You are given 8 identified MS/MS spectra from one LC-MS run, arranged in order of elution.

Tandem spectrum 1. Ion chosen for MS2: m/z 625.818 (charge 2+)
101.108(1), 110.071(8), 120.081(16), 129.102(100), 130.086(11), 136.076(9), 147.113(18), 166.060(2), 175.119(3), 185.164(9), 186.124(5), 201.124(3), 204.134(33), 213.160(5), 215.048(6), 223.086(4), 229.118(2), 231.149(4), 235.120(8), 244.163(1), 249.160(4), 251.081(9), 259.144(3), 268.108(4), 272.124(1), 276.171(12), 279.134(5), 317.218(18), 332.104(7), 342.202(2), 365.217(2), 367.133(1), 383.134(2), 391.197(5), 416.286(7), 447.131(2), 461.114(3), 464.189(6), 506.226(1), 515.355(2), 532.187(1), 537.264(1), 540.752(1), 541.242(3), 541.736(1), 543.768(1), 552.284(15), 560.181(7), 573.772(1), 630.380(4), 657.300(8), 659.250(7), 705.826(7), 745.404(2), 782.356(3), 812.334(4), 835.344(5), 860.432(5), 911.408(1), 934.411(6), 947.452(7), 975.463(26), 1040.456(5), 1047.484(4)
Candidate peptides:
- FKDDDDVVIGK (confidence 99%)
Theoretical neutral mass: 1249.6190 Da | Source protein: Actin-related protein 2/3 complex subunit 2 (ARPC2, O15144)
Labelled peaks: 101.108 -> K immonium, 120.081 -> F immonium, 129.102 -> y1-H2O, 130.086 -> y1-NH3, 147.113 -> y1, 185.164 -> internal VI-CO, 186.124 -> y2-H2O, 204.134 -> y2, 213.160 -> internal VI, 259.144 -> b2-NH3, 276.171 -> b2, 317.218 -> y3, 391.197 -> b3, 416.286 -> y4, 461.114 -> internal DDDD, 506.226 -> b4, 515.355 -> y5, 552.284 -> y10 2+, 630.380 -> y6, 745.404 -> y7, 835.344 -> b7, 860.432 -> y8, 934.411 -> b8, 975.463 -> y9, 1047.484 -> b9

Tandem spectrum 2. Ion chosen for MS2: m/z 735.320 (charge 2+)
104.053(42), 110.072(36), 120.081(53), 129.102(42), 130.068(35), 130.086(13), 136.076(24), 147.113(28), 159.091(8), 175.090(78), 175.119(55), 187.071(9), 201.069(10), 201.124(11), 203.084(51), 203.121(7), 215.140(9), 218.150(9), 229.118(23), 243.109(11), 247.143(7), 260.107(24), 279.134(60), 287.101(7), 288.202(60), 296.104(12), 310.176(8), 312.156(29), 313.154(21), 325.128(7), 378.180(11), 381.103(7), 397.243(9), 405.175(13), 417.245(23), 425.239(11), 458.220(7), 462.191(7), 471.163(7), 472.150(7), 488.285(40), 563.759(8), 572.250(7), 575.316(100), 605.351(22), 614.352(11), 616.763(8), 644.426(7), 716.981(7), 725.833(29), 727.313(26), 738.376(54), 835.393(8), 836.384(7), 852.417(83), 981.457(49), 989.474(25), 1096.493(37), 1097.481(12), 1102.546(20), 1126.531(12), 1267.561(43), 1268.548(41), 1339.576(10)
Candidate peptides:
- MAGNDENYSAELR (confidence 99%)
Theoretical neutral mass: 1468.6253 Da
Labelled peaks: 104.053 -> M immonium, 136.076 -> Y immonium, 175.090 -> a2, 175.119 -> y1, 203.084 -> b2, 243.109 -> internal AGN, 260.107 -> b3, 287.101 -> internal GND, 288.202 -> y2, 417.245 -> y3, 471.163 -> b5-H2O, 472.150 -> b5-NH3, 488.285 -> y4, 575.316 -> y5, 738.376 -> y6, 835.393 -> y7-NH3, 852.417 -> y7, 981.457 -> y8, 1096.493 -> y9, 1267.561 -> y11

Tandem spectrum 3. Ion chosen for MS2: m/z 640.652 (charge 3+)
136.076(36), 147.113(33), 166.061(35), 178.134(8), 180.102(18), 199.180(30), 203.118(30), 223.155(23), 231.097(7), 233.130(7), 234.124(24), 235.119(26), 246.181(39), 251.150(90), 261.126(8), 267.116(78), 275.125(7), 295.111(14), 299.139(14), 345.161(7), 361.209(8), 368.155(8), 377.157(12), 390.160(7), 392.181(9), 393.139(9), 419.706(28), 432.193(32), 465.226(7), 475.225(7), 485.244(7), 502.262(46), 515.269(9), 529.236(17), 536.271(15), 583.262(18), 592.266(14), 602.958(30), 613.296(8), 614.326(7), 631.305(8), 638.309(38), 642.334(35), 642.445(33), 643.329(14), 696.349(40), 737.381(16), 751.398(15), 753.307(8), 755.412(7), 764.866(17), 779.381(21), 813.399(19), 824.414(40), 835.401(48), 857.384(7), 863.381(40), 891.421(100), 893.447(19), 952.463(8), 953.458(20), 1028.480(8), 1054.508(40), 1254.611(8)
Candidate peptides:
- LHYDLLHHPYEPSGNK (confidence 99%)
Theoretical neutral mass: 1918.9326 Da | Source protein: Cell division cycle 5-like protein (CDC5L, Q99459)
Labelled peaks: 136.076 -> Y immonium, 147.113 -> y1, 223.155 -> a2, 251.150 -> b2, 392.181 -> internal YDL, 502.262 -> y5, 515.269 -> b8 2+, 529.236 -> b4, 602.958 -> y15 3+, 613.296 -> y6-H2O, 631.305 -> y6, 755.412 -> b6, 835.401 -> y14 2+, 891.421 -> y8, 1028.480 -> y9

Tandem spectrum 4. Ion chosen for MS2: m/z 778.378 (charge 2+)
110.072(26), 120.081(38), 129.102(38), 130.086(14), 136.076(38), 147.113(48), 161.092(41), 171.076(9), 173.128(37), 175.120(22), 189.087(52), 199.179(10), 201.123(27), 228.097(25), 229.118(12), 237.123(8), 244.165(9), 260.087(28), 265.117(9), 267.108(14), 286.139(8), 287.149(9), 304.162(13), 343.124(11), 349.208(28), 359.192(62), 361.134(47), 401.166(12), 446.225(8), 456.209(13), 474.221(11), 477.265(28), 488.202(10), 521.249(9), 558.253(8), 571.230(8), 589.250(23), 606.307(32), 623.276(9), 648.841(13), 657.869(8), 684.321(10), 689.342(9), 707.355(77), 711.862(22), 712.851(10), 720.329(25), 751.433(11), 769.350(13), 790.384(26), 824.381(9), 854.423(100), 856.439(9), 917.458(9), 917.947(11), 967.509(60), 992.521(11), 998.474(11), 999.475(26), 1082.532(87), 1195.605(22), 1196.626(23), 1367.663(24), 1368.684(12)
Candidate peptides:
- TSGDLDLFTEQTTK (confidence 99%)
Theoretical neutral mass: 1554.7413 Da | Source protein: Stromal membrane-associated protein 1 (SMAP1, Q8IYB5)
Labelled peaks: 120.081 -> F immonium, 129.102 -> y1-H2O, 130.086 -> y1-NH3, 147.113 -> y1, 161.092 -> a2, 171.076 -> b2-H2O, 189.087 -> b2, 201.123 -> internal DL-CO, 228.097 -> b3-H2O, 229.118 -> internal DL, 260.087 -> internal SGD, 286.139 -> internal GDL, 343.124 -> b4-H2O, 349.208 -> y3, 361.134 -> b4, 401.166 -> internal GDLD, 446.225 -> a5, 456.209 -> b5-H2O, 474.221 -> b5, 477.265 -> y4, 571.230 -> b6-H2O, 589.250 -> b6, 606.307 -> y5, 684.321 -> b7-H2O, 689.342 -> y6-H2O, 707.355 -> y6, 854.423 -> y7, 967.509 -> y8, 1082.532 -> y9, 1195.605 -> y10, 1367.663 -> y12

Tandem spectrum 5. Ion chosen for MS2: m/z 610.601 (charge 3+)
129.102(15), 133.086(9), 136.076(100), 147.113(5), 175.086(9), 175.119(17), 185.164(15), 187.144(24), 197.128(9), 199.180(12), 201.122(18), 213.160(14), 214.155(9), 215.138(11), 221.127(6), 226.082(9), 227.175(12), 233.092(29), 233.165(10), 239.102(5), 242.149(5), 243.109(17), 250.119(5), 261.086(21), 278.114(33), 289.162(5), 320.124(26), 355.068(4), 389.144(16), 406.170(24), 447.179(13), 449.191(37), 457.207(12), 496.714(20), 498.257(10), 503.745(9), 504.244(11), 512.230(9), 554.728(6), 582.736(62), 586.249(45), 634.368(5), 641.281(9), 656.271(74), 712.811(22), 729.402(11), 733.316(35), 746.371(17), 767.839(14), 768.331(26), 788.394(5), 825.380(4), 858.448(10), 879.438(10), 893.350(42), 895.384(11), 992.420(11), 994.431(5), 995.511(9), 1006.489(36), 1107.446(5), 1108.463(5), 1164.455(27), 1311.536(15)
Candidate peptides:
- YNQLFGDVC(cam)FHC(cam)NR (confidence 99%)
Theoretical neutral mass: 1828.7774 Da | Source protein: LIM and senescent cell antigen-like-containing domain protein 1 (LIMS1, P48059)
Labelled peaks: 136.076 -> Y immonium, 175.119 -> y1, 214.155 -> internal QL-CO, 242.149 -> internal QL, 243.109 -> internal NQ, 250.119 -> a2, 261.086 -> b2-NH3, 278.114 -> b2, 289.162 -> y2, 320.124 -> internal FGD, 389.144 -> b3-NH3, 406.170 -> b3, 447.179 -> y6 2+, 449.191 -> y3, 496.714 -> y7 2+, 582.736 -> y9 2+, 586.249 -> y4, 656.271 -> y10 2+, 712.811 -> y11 2+, 733.316 -> y5, 767.839 -> y12-H2O 2+, 768.331 -> y12-NH3 2+, 893.350 -> y6, 992.420 -> y7, 1107.446 -> y8, 1164.455 -> y9, 1311.536 -> y10

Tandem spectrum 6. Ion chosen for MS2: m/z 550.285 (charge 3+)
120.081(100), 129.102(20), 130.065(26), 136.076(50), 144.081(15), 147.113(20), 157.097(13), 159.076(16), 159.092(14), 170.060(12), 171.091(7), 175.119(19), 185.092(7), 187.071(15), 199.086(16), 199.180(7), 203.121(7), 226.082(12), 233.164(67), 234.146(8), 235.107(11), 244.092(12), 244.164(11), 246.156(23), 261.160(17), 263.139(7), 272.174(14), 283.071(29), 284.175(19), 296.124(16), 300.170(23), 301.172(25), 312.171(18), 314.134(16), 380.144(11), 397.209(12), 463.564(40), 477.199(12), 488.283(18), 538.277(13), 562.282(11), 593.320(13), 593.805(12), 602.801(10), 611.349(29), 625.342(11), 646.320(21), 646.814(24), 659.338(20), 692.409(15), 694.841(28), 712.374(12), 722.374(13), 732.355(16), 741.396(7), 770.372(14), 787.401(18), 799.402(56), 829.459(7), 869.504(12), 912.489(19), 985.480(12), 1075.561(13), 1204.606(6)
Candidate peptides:
- IFPSEYLSSHLEAR (confidence 99%)
Theoretical neutral mass: 1647.8257 Da | Source protein: Nck-associated protein 1-like (NCKAP1L, P55160)
Labelled peaks: 120.081 -> F immonium, 136.076 -> Y immonium, 157.097 -> internal PS-CO, 175.119 -> y1, 185.092 -> internal PS, 233.164 -> a2, 246.156 -> y2, 261.160 -> b2, 296.124 -> internal PSE-H2O, 314.134 -> internal PSE, 380.144 -> internal SEY, 463.564 -> y12 3+, 477.199 -> internal PSEY, 488.283 -> y4, 538.277 -> y9 2+, 602.801 -> y10 2+, 625.342 -> y5, 646.320 -> y11 2+, 694.841 -> y12 2+, 712.374 -> y6, 799.402 -> y7, 912.489 -> y8, 1075.561 -> y9, 1204.606 -> y10

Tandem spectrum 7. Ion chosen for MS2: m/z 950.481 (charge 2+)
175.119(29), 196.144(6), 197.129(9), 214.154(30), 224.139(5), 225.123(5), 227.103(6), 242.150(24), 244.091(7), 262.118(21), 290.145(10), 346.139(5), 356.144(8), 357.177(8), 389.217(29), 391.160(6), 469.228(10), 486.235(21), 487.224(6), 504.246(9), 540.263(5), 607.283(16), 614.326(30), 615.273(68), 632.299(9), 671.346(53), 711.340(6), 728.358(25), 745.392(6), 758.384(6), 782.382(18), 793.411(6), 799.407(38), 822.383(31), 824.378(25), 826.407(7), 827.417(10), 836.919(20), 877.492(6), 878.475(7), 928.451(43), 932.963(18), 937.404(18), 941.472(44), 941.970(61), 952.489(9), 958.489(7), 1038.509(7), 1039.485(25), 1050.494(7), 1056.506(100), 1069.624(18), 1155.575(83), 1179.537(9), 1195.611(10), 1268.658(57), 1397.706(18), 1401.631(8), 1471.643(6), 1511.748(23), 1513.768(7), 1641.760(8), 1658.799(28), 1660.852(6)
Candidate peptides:
- QLFNELVQEQGPNLDR (confidence 99%)
Theoretical neutral mass: 1898.9486 Da | Source protein: Cohesin subunit SA-1 (STAG1, Q8WVM7)
Labelled peaks: 175.119 -> y1, 214.154 -> a2, 224.139 -> b2-H2O, 225.123 -> b2-NH3, 242.150 -> b2, 244.091 -> internal NE, 262.118 -> internal FN, 290.145 -> y2, 357.177 -> internal NEL, 389.217 -> b3, 391.160 -> internal FNE, 486.235 -> b4-NH3, 504.246 -> internal LFNE, 614.326 -> y5, 615.273 -> b5-NH3, 632.299 -> b5, 671.346 -> y6, 728.358 -> b6-NH3, 745.392 -> b6, 782.382 -> y7-NH3, 799.407 -> y7, 928.451 -> y8, 941.472 -> prec-H2O 2+, 941.970 -> prec-NH3 2+, 1038.509 -> y9-H2O, 1039.485 -> y9-NH3, 1056.506 -> y9, 1155.575 -> y10, 1268.658 -> y11, 1397.706 -> y12, 1511.748 -> y13, 1658.799 -> y14

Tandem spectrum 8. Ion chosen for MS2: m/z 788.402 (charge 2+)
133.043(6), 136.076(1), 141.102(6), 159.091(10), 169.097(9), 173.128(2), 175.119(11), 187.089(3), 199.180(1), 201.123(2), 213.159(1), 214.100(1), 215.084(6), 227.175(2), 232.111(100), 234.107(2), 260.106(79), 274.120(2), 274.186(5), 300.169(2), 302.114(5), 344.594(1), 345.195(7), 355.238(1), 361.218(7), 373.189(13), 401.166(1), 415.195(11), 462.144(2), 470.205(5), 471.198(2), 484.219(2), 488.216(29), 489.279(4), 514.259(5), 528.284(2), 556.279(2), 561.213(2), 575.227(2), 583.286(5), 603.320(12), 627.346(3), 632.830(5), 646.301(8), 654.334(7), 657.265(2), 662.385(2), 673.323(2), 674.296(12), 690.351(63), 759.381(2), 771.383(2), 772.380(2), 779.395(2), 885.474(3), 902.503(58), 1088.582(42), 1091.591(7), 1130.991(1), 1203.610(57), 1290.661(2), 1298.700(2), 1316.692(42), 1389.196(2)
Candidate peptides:
- C(cam)VIDWLVSNQSVR (confidence 99%)
Theoretical neutral mass: 1574.7875 Da | Source protein: Pleckstrin (PLEK, P08567)
Labelled peaks: 133.043 -> a1, 159.091 -> W immonium, 175.119 -> y1, 213.159 -> internal VI, 232.111 -> a2, 260.106 -> b2, 274.120 -> internal DW-CO, 274.186 -> y2, 300.169 -> internal WL, 302.114 -> internal DW, 345.195 -> a3, 361.218 -> y3, 373.189 -> b3, 415.195 -> internal IDW, 470.205 -> b4-H2O, 488.216 -> b4, 489.279 -> y4, 528.284 -> internal IDWL, 603.320 -> y5, 646.301 -> a5, 673.323 -> y6-NH3, 674.296 -> b5, 690.351 -> y6, 779.395 -> prec-H2O 2+, 885.474 -> y8-NH3, 902.503 -> y8, 1088.582 -> y9, 1203.610 -> y10, 1316.692 -> y11

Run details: The sample was taken from Homo sapiens. Recorded for this sample: material: peripheral blood mononuclear cell nuclear extract; treatment: none (nuclear proteome); extract: nuclear extract, FASP digest; method: label-free, SAX fractionation; fraction: SAX pH 6. The experiment used HCD for fragmentation.